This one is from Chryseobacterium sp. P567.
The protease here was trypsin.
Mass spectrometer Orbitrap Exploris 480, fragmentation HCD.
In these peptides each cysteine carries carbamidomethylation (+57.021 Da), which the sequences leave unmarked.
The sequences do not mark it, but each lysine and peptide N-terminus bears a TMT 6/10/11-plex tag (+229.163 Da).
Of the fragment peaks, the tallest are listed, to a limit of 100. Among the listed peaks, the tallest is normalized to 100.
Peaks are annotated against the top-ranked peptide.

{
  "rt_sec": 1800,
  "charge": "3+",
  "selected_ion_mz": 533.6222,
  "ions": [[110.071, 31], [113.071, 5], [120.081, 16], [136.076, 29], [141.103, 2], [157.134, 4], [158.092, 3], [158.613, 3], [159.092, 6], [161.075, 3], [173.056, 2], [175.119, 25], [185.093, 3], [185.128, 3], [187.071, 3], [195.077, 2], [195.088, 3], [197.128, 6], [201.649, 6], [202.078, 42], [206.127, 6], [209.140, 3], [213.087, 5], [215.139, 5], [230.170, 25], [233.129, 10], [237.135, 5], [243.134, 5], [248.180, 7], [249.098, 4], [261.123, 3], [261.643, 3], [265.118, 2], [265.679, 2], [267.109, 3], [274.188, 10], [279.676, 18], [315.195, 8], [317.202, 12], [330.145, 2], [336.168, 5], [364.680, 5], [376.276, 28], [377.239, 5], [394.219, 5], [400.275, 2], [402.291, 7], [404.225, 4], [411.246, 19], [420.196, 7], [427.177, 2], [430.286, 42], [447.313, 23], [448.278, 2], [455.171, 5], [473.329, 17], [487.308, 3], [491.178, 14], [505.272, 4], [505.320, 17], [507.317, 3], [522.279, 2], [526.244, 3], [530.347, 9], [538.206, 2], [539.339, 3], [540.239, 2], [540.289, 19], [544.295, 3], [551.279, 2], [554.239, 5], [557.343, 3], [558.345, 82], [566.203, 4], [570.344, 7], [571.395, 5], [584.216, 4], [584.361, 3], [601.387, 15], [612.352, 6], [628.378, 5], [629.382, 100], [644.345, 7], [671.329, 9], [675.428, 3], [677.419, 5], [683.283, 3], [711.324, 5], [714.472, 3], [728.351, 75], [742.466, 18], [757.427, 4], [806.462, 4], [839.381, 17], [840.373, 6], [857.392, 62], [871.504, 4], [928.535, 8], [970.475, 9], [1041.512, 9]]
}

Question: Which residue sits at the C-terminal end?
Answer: R, that is, arginine.

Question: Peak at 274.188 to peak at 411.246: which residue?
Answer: The gap equals 137.058 and corresponds to histidine (H), which has a residue mass of 137.059.

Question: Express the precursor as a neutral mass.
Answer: Neutral mass = 3 × (m/z − 1.00728) = 1597.845 Da.

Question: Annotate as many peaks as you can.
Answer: {"y1 +R": 175.119, "y2 +V": 274.188, "y3 +H": 411.246, "y3^2": 206.127, "y4 +E": 540.289, "y5 +M": 671.329, "y5^2": 336.168, "y6 +G": 728.351, "y6^2": 364.680, "y7 +E": 857.392, "y8 +L": 970.475, "y9 +A": 1041.512, "b1 +S": 317.202, "b2 +I": 430.286, "b3 +Q": 558.345, "b4 +A": 629.382, "b5 +L": 742.466, "b6 +E": 871.504, "b7 +G": 928.535, "y1-NH3": 158.092, "y3-NH3": 394.219, "y4-H2O": 522.279, "y4-H2O^2": 261.643, "y6-NH3": 711.324, "y7-H2O": 839.381, "y7-NH3": 840.373, "y7-H2O^2": 420.196, "b4-NH3": 612.352, "a2": 402.291, "a3": 530.347, "a4": 601.387, "a5": 714.472, "int. AL-CO": 157.134, "int. AL": 185.128, "int. EG": 187.071, "int. HV-CO": 209.140, "int. LE-CO": 215.139, "int. HV": 237.135, "int. LE": 243.134, "int. EH-H2O": 249.098, "int. EH": 267.109, "int. GMEH": 455.171, "immonium H": 110.071, "intact tag": 230.170}

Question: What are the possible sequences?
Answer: {"SIQALEGMEHVR": "99%"}

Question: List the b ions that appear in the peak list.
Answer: b1, b2, b3, b4, b5, b6 and b7.

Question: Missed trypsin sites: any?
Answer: No, none.

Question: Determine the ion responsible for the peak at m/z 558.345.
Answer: For m/z 558.345, the assignment is b3: the first 3 residues (SIQ), charge 1+.